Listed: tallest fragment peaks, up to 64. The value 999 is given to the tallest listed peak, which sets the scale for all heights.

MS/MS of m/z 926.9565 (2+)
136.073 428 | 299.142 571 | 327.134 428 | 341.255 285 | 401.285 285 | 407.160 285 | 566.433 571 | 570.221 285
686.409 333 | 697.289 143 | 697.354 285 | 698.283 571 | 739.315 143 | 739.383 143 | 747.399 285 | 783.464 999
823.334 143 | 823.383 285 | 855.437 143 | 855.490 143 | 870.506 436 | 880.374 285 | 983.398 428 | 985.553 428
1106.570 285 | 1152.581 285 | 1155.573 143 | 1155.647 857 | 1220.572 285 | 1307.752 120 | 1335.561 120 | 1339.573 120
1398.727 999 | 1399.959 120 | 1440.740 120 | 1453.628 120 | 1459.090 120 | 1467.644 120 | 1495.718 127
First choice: YYQDQGLDSPDAVILR (very high)
Monoisotopic mass: 1851.9003 Da
Error: -1.0 ppm
Intensity explained: 55%
Bonds covered: 8 of 15
Precursor neutral mass: 1851.898 Da
Ions assigned: 401.29 is y(3) +ILR, 686.41 is y(6) +DAV, 783.46 is y(7) +P, 870.51 is y(8) +S, 1155.65 is y(11) +GLD, 1398.73 is y(13) +DQ, 327.13 is b(2) +YY, 570.22 is b(4) +QD, 698.28 is b(5) +Q, 983.40 is b(8) +GLD, 1335.56 is b(12)-H2O, 299.14 is a(2), 136.07 is Y immonium

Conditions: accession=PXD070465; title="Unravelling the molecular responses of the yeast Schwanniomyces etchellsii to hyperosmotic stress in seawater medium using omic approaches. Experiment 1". Cleavage enzyme: trypsin. Instrument of acquisition: TripleTOF 6600+.